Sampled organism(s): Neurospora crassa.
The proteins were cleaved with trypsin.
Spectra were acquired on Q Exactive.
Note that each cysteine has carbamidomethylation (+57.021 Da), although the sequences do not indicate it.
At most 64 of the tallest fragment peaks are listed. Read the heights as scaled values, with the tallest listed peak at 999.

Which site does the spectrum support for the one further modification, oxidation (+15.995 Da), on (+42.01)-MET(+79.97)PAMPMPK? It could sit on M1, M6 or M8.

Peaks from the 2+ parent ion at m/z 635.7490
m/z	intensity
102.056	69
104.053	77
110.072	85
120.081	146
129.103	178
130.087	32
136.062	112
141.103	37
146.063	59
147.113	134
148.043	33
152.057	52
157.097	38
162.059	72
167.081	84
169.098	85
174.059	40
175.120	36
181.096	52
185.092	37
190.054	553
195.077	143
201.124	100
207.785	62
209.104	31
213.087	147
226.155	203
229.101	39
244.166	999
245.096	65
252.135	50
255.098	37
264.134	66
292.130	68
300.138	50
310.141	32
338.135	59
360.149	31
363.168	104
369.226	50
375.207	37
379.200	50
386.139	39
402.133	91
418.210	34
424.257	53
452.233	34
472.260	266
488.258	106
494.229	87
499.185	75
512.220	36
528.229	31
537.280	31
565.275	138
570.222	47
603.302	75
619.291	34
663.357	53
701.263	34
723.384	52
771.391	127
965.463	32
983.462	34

The site turns out to be M1: (+42.01)-M(+15.99)ET(+79.97)PAMPMPK. M1 accounts for b1 at 190.054, y5 at 603.302 and y7 at 771.391, which M6 cannot do. b1 at 190.054, y4 at 472.260 and y7 at 771.391 will fit M1 but will not fit M8.

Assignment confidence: 99%
Ions assigned: 244.166 y2 | 190.054 b1 | 472.260 y4 | 226.155 y2-18 | 129.103 y1-18 | 147.113 y1 | 771.391 y7 | 402.133 b3-98 | 169.098 internal PA | 104.053 imm. M | 499.185 b4-98 | 603.302 y5 | 162.059 a1 | 102.056 imm. E | 300.138 internal PAM | 570.222 b5-98 | 229.101 internal MP | 375.207 y3 | 141.103 internal PA-28 | 255.098 b2-64 | 701.263 b6-98 | 130.087 y1-17 | 528.229 internal PAMPM